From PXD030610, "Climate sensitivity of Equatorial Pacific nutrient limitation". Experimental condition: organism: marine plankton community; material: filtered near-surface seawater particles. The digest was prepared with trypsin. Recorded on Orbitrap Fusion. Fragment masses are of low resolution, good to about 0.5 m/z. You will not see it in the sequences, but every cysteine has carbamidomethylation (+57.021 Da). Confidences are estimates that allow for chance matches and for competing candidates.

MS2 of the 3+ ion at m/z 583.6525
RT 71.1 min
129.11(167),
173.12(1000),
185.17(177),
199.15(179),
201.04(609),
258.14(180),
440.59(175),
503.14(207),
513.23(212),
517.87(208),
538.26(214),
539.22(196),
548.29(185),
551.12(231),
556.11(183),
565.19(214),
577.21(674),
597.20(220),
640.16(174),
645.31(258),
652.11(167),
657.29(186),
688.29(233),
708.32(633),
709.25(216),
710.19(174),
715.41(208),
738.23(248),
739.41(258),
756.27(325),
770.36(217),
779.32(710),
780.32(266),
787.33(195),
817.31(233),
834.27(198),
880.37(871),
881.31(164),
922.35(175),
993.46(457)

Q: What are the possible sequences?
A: {"TVGLATNVLTAMGM(+15.99)VVR": "near certain, 98%"}

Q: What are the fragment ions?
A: 173.12 = a2, 201.04 = b2, 258.14 = b3, 440.59 = y8 2+, 577.21 = y5, 645.31 = y12-H2O 2+, 657.29 = b7, 708.32 = y6, 709.25 = y6 isotope, 756.27 = b8, 779.32 = y7, 780.32 = y7 isotope, 880.37 = y8, 881.31 = y8 isotope, 993.46 = y9

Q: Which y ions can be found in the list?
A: y5, y6, y7, y8 and y9.